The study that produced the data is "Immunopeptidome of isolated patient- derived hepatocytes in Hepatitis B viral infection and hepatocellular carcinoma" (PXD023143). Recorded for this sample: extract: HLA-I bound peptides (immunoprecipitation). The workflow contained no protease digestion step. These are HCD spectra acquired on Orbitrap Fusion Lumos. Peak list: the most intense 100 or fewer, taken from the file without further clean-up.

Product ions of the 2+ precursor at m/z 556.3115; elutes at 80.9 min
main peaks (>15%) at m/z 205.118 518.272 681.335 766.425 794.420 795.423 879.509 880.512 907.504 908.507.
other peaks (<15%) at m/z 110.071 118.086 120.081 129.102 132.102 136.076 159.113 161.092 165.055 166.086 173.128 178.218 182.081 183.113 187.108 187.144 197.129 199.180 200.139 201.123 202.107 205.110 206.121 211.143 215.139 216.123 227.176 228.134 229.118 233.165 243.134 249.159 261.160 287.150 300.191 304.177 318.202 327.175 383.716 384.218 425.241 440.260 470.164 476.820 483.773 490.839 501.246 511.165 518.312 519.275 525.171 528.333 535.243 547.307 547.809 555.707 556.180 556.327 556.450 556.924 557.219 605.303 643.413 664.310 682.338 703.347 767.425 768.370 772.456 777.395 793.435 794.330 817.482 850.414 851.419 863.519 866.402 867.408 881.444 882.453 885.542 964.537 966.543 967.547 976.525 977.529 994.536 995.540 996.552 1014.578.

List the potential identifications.
FRVDYILSV
Match probability: 99%

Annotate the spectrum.
b(6) at 794.42; b(7) at 907.50; y(2) at 205.12; b(5) at 681.34; b(6) iso1 at 795.42; b(7) iso1 at 908.51; a(7) at 879.51; b(4) at 518.27; a(6) at 766.43; a(7) iso1 at 880.51; b(5) iso1 at 682.34; y(1) at 118.09; internal LS at 201.12; b(8) at 994.54; b(8)-H2O at 976.53; imm F at 120.08; y(2)-H2O at 187.11; imm Y at 136.08; b(8)-H2O iso1 at 977.53; internal LS-CO at 173.13; a(6) iso1 at 767.43; b(8) iso1 at 995.54; y(3)-H2O at 300.19; y(2) iso1 at 206.12; y(3) at 318.20; internal IL at 227.18; internal IL-CO at 199.18; precursor-H2O++ at 547.31; a(8) at 966.54; b(4) iso1 at 519.28; precursor-H2O++ iso1 at 547.81; a(8) iso1 at 967.55; b(5)-NH3 at 664.31; b(2)-NH3 at 287.15; b(6)-NH3 at 777.40; b(4)-NH3 at 501.25; y(8) at 964.54; b(2) at 304.18; internal LS-H2O at 183.11; b(8) iso2 at 996.55

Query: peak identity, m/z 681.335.
m/z 681.335 is assigned as b(5), that is, the first 5 residues (FRVDY), charge 1+.

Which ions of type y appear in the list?
y1, y2, y3 and y8.